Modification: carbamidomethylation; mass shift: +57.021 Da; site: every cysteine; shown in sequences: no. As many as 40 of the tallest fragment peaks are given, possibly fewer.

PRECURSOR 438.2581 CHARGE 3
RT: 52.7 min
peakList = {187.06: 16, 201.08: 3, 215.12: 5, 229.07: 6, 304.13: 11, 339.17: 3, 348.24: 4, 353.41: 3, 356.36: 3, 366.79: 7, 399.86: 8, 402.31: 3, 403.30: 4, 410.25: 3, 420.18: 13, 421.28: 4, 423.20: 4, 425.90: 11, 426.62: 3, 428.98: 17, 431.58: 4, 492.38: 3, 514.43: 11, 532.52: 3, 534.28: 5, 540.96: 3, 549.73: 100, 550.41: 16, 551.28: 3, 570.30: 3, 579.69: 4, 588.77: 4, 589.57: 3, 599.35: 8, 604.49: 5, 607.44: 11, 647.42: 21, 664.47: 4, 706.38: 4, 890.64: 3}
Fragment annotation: 607.44 y5, 304.13 y5^2+, 890.64 y7 +FK(+8.01), 514.43 y8^2+ +H, 549.73 y9^2+ +A, 599.35 y10^2+ +V, 215.12 b2 +DV, 423.20 b4 +AH, 570.30 b5 +F, 706.38 b6 +K(+8.01), 402.31 b7^2+ +P, 492.38 y4-H2O, 187.06 a2
Proposed sequence: DVAHFK(+8.01)PIIEK(+8.01), 99%
Modified residues: a heavy SILAC label on K6 and a heavy SILAC label on K11 | Cleavages seen: 7 of 10 | Protein match: Argininosuccinate synthase (argG, A6QFH2) | Protein positions: 293-303 | Organism: Staphylococcus aureus | Residues the ladder does not order: I8-K11

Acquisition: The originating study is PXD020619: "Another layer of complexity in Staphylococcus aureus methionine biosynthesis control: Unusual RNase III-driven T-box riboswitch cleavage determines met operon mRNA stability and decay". organism=Staphylococcus aureus subsp. aureus str. Newman. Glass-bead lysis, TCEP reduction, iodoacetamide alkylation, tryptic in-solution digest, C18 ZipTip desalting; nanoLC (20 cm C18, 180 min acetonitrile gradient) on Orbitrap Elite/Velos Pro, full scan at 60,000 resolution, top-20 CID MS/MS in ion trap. Proteins were cut into peptides with trypsin. Fragment ions were generated by CID. Fragments were measured at unit resolution, so match them within 0.5 m/z.